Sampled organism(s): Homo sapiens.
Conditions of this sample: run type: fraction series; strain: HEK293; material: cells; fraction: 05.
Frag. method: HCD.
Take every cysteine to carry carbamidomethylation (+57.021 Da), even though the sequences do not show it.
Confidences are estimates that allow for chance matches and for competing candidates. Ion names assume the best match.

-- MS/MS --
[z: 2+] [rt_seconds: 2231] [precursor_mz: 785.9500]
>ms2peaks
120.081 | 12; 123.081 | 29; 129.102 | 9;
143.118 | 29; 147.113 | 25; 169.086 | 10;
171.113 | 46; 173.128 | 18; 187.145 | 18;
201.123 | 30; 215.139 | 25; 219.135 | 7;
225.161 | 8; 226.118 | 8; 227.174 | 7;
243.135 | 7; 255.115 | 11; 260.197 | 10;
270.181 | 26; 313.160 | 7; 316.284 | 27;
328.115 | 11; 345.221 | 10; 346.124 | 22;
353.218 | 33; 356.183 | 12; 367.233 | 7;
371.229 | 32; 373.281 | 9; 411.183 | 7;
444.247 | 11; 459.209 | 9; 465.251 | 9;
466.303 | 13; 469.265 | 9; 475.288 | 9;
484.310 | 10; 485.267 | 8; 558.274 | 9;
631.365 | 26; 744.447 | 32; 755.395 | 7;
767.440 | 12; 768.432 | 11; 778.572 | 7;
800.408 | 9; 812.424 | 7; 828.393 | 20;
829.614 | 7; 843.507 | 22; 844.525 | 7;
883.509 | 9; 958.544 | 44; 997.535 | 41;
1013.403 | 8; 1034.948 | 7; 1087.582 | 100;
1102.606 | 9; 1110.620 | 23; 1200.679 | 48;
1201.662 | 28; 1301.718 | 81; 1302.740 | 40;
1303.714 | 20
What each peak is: 147.113 y_1 +K, 260.197 y_2 +I, 373.281 y_3 +I, 631.365 y_5 +EE, 744.447 y_6 +I, 843.507 y_7 +V, 958.544 y_8 +D, 1087.582 y_9 +E, 1200.679 y_10 +L, 1301.718 y_11 +T, 171.113 b_2 +GI, 270.181 b_3 +V, 371.229 b_4 +T, 484.310 b_5 +L, 129.102 y_1-H2O, 353.218 b_4-H2O, 466.303 b_5-H2O, 143.118 a_2, 173.128 internal VT-CO, 187.145 internal TL-CO, 201.123 internal VT, 215.139 internal TL, 227.174 internal II, 243.135 internal LE, 459.209 internal TLED
Peptide: GIVTLEDVIEEIIK [likely]; GLVTLEDVIEEIIK [unlikely]
Neutral mass: 1569.885 Da